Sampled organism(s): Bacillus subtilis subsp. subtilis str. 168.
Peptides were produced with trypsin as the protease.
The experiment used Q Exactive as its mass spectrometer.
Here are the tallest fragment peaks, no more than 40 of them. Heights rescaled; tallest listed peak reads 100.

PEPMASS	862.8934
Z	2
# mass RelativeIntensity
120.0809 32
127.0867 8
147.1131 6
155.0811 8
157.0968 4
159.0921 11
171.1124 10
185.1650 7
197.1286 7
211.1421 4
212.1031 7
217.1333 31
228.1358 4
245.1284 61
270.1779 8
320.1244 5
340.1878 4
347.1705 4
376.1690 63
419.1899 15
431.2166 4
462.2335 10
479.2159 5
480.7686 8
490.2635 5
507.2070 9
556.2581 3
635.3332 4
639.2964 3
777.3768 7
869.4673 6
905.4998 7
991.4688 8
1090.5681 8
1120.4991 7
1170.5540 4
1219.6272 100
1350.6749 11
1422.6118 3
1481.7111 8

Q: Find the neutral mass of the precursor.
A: With 1.00728 as the proton mass, (m/z − 1.00728) × 2 = 1723.772 Da.

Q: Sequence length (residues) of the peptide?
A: A total of 14 residues.

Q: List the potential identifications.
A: VGFDWEDVSDIWEK
ID confidence: 0.99

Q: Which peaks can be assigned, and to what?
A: 120.0809 (F immonium); 147.1131 (y1); 157.0968 (b2); 159.0921 (W immonium); 419.1899 (b4); 462.2335 (y3); 777.3768 (y6); 991.4688 (y8)

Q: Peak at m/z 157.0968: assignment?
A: m/z: 157.0968 | Ion: b2 | Description: the first 2 residues (VG), charge 1+